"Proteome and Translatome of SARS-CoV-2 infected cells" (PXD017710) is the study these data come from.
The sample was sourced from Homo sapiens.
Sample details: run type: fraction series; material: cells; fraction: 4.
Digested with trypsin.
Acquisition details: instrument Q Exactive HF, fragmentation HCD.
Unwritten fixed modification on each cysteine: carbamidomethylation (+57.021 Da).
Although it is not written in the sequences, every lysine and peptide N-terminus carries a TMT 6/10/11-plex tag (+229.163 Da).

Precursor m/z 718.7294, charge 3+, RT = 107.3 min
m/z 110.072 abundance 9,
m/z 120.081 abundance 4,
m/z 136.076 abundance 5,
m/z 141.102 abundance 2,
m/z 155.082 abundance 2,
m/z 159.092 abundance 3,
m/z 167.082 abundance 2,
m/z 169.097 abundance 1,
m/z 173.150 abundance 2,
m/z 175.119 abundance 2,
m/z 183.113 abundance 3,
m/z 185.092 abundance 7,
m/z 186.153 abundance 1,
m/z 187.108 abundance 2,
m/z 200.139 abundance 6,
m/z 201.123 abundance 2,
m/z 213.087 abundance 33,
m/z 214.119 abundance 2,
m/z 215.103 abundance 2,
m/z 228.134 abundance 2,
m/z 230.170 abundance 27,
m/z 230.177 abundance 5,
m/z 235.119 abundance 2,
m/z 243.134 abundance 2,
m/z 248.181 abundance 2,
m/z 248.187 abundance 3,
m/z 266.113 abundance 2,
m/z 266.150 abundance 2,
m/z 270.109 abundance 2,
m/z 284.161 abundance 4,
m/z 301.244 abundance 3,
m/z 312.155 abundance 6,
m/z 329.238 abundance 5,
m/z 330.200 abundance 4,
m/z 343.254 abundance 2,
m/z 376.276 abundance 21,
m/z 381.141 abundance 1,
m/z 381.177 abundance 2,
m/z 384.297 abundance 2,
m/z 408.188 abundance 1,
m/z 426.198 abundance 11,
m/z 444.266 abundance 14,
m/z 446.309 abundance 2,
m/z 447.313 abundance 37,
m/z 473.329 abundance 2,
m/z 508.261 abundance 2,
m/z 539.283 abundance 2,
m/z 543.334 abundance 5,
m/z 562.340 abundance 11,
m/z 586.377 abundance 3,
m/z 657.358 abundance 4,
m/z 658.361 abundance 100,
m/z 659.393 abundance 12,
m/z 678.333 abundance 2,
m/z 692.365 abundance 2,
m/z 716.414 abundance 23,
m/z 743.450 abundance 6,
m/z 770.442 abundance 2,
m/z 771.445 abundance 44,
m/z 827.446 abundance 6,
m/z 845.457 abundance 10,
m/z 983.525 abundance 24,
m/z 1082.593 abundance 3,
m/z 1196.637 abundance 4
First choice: VDVDIPDVNIEGPDAK
Probability correct: 99%
Precursor mass error: +2.0 ppm | Share of listed intensity explained: 85% | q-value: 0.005 | Species: Homo sapiens | Residues whose order the peaks leave open: P6-D7
Assignments:
155.082  int(GP)
185.092  int(PD-CO)
187.108  int(DV-CO)
200.139  int(NI-CO)
213.087  int(PD)
214.119  int(VN)
215.103  int(DV)
228.134  int(NI)
230.170  intact tag
243.134  int(IE)
270.109  int(GPD)
301.244  a1+
312.155  int(PDV)
329.238  b1+
330.200  y4++
376.276  y1+
426.198  int(PDVN)
444.266  b2+
447.313  y2+
539.283  int(PDVNI)
543.334  b3+
562.340  y3+
658.361  b4+
659.393  y4+
692.365  y11++
716.414  y5+
743.450  a5+
771.445  b5+
827.446  y6-H2O+
845.457  y6+
983.525  b7+
1082.593  b8+
1196.637  b9+